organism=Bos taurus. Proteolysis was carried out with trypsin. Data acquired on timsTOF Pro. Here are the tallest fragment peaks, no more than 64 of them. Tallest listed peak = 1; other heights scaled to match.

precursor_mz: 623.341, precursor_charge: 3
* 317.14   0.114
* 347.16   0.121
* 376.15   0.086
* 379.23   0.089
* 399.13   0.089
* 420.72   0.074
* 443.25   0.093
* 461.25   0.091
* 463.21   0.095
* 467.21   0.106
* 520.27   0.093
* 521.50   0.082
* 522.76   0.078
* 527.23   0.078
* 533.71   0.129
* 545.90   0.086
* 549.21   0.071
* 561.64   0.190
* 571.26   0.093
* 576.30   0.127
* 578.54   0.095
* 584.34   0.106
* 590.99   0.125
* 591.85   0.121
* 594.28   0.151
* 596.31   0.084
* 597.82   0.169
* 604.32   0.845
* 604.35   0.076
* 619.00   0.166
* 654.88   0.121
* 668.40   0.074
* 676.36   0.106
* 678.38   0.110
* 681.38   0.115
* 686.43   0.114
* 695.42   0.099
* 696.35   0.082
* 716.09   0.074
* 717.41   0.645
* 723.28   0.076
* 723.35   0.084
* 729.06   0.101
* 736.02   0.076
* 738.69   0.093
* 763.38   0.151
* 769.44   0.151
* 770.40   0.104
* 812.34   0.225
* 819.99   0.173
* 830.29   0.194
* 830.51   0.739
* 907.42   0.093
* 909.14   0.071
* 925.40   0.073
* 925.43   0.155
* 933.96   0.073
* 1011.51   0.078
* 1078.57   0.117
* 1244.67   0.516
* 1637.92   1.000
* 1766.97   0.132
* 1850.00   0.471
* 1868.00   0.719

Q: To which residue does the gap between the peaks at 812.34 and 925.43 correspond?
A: Gap: 113.09 | Match: leucine or isoleucine (L/I) | Residue mass: 113.08

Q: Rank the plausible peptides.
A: TETIDHDLLLLQLSEK
Confidence: near certain

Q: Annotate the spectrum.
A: 1637.92 = y14, 604.32 = y5, 830.51 = y7, 1868.00 = p, 717.41 = y6, 812.34 = b7, 925.43 = b8, 1766.97 = y15, 576.30 = b10 2+, 654.88 = y11 2+, 463.21 = b8 2+, 907.42 = b8-H2O